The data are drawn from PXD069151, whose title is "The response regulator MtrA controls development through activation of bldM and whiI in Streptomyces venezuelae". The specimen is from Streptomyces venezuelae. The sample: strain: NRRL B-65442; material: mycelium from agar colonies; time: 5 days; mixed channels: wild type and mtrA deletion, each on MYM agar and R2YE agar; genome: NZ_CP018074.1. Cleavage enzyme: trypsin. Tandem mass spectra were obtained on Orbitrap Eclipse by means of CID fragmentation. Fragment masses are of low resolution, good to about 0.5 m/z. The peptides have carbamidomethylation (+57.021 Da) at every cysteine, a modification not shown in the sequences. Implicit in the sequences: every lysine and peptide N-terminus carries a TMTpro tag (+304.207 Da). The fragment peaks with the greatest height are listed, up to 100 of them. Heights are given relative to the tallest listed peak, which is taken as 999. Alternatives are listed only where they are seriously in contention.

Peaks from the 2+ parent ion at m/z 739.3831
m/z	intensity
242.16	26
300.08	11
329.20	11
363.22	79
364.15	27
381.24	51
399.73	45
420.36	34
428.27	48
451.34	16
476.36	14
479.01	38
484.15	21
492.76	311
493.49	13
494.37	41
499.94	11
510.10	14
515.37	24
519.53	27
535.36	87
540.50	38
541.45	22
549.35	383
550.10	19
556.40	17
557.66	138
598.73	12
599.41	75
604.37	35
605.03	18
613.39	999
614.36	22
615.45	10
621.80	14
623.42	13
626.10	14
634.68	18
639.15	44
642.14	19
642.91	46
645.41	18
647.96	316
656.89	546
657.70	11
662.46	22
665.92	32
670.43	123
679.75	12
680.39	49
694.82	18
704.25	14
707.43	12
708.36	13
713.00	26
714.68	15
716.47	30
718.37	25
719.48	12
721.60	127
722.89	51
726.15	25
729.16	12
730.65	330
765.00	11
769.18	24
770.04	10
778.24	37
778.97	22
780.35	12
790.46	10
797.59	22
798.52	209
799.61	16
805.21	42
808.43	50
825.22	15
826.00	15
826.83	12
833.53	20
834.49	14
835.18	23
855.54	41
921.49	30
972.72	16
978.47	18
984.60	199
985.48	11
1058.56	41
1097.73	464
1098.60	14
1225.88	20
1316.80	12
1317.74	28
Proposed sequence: DHLQGEIQSF
P(correct): 99%
Formula: C59[13C]7H101N15[15N]2O21
Error: -1.2 ppm
Matched intensity: 70%
Bond coverage: 9 of 9
Neutral mass: 1476.752 Da
Peptide ends: one end was not made by the enzyme
Order not fixed by the main ion series: none
Labelled peaks: y3 = 381.24, y4 = 494.37, y6 = 680.39, y7 = 808.43, y8 = 921.49, y9 = 1058.56, b1 = 420.36, b3 = 670.43, b4 = 798.52, b5 = 855.54, b6 = 984.60, b6(2+) = 492.76, b7 = 1097.73, b7(2+) = 549.35, b8(2+) = 613.39, b9(2+) = 656.89, y3-18 = 363.22, y6-18 = 662.46, b9-18(2+) = 647.96, p-18(2+) = 730.65, b4+i = 799.61, b6+i = 985.48, b7+i = 1098.60